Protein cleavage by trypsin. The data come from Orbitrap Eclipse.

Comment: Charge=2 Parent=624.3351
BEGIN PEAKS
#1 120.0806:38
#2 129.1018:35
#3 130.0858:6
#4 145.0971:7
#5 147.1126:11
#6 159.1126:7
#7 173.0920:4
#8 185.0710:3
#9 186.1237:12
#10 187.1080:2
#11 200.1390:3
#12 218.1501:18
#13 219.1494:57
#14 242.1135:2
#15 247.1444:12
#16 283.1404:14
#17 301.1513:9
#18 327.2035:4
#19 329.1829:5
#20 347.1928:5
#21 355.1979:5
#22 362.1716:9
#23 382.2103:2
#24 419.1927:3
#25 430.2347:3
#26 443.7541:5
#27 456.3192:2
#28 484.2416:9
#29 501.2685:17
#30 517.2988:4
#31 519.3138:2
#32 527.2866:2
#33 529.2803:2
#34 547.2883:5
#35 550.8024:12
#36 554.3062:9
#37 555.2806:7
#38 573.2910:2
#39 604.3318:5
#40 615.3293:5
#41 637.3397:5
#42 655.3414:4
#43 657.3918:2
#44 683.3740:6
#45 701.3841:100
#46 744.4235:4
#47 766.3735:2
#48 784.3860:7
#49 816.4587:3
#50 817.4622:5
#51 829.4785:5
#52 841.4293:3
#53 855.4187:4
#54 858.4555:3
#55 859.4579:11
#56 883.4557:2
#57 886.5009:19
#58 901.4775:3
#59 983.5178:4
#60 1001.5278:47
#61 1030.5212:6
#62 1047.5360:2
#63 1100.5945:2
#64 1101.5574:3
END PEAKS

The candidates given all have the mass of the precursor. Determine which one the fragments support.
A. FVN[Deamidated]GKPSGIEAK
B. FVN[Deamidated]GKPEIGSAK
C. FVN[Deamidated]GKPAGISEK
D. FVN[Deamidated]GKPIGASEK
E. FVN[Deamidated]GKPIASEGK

Candidate A, FVN[Deamidated]GKPSGIEAK.

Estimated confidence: 0.99
Fragment ions:
ion	m/z
imm(F)	120.08
y1-H2O	129.10
y1-NH3	130.09
y1	147.11
GK internal	186.12
y2-H2O	200.14
y2	218.15
a2	219.15
PSG internal	242.11
b2	247.14
N[Deamidated]GK internal	301.15
y3-H2O	329.18
y3	347.19
PSGI internal	355.20
b3	362.17
b4	419.19
y9++	443.75
PSGIE internal	484.24
y10++	501.27
y5	517.30
b5-H2O	529.28
b5	547.29
y11++	550.80
PSGIEA internal	555.28
y6	604.33
prec-H2O++	615.33
y7-H2O	683.37
y7	701.38
y8	829.48
y9	886.50
b9	901.48
y10-H2O	983.52
y10	1001.53
b10	1030.52
y11	1100.59
b11	1101.56